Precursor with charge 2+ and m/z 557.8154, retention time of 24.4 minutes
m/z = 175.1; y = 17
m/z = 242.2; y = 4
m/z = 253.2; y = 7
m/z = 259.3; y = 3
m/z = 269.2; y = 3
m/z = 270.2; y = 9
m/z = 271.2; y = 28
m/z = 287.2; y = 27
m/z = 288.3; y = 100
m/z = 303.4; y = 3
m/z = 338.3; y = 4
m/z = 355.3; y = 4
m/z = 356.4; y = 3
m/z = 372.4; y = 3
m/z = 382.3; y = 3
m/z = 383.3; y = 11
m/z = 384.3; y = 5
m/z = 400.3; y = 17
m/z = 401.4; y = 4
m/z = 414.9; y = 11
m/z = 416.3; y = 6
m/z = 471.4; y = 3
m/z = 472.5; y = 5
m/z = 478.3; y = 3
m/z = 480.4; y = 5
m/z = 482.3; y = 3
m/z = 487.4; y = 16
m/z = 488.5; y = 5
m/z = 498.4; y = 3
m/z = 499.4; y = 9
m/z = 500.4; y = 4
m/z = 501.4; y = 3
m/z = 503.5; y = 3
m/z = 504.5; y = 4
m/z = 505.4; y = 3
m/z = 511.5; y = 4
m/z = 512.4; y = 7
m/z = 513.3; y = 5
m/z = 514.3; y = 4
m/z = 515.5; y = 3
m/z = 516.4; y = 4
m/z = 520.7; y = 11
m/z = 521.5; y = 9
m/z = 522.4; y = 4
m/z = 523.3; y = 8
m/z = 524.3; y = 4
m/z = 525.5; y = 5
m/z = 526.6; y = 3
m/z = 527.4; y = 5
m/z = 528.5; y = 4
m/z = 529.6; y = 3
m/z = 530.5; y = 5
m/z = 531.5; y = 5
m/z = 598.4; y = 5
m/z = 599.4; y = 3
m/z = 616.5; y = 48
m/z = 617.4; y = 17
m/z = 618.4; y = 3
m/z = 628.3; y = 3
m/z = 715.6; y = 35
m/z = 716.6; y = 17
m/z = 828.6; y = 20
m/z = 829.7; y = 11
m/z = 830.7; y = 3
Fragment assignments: [(175.1, "y1"), (303.4, "y2"), (416.3, "y3"), (487.4, "y4"), (616.5, "y5"), (715.6, "y6"), (828.6, "y7"), (414.9, "y7²⁺"), (287.2, "b2"), (400.3, "b3"), (499.4, "b4"), (628.3, "b5"), (598.4, "y5-H2O"), (269.2, "b2-H2O"), (270.2, "b2-NH3"), (382.3, "b3-H2O"), (383.3, "b3-NH3"), (482.3, "b4-NH3"), (259.3, "a2"), (372.4, "a3"), (401.4, "b3 13C"), (488.5, "y4 13C"), (617.4, "y5 13C"), (716.6, "y6 13C"), (829.7, "y7 13C")]
Matches:
1) (+57.02)-NDLVEALKR - 0.55
2) ND(+57.02)LVEALKR - 0.15
The site of the modification is ambiguous.

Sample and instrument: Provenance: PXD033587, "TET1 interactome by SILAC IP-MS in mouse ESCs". The specimen is from Mus musculus. The sample: material: embryonic stem cells; silac mix: empty vector IP (light) vs Tet1 FLAG IP (heavy). Enzyme: trypsin. Note that the data were acquired on LTQ Orbitrap Velos with CID fragmentation. Low-resolution MS/MS; allow 0.5 m/z on fragment masses.